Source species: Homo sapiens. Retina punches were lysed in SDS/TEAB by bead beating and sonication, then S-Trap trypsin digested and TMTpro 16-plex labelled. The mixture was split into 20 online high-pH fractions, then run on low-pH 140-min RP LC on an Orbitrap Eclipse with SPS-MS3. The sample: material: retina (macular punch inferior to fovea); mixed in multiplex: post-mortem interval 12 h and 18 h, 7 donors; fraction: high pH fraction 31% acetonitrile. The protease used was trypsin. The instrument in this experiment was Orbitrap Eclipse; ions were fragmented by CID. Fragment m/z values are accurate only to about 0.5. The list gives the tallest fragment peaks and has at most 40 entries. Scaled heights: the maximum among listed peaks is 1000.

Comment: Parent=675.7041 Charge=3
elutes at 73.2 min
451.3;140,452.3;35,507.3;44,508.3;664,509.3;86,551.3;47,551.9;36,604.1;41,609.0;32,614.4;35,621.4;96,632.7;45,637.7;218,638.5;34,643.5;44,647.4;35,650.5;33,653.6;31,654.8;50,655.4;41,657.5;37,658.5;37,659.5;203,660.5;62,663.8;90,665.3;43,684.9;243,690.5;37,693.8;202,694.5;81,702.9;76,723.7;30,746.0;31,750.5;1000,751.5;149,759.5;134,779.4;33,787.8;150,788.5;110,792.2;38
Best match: (tmtpro)-AYGVC(cam)FVDTSLGK(tmtpro)
P(correct): 0.90
Mods: a TMTpro tag on the N-terminus, carbamidomethylation on C5 and a TMTpro tag on K13; Error: +0.3 ppm; Bond coverage: 4 of 12; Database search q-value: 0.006; Protein: DNA mismatch repair protein Msh6 (MSH6, P52701); Residues: 555-567; Measured neutral mass: 2024.090 Da; Order taken from the database: A1-T9
Fragment assignments:
451.3;140 y1,452.3;35 y1 iso1,507.3;44 unknown,508.3;664 y2,509.3;86 y2 iso1,551.3;47 unknown,551.9;36 unknown,604.1;41 unknown,609.0;32 unknown,614.4;35 unknown,621.4;96 y3,632.7;45 unknown,637.7;218 unknown,638.5;34 unknown,643.5;44 unknown,647.4;35 unknown,650.5;33 unknown,653.6;31 unknown,654.8;50 unknown,655.4;41 unknown,657.5;37 unknown,658.5;37 unknown,659.5;203 b9 2+,660.5;62 unknown,663.8;90 unknown,665.3;43 unknown,684.9;243 unknown,690.5;37 y4-H2O,693.8;202 unknown,694.5;81 unknown,702.9;76 unknown,723.7;30 unknown,746.0;31 unknown,750.5;1000 b11-H2O 2+,751.5;149 unknown,759.5;134 b11 2+,779.4;33 unknown,787.8;150 b12 2+,788.5;110 unknown,792.2;38 unknown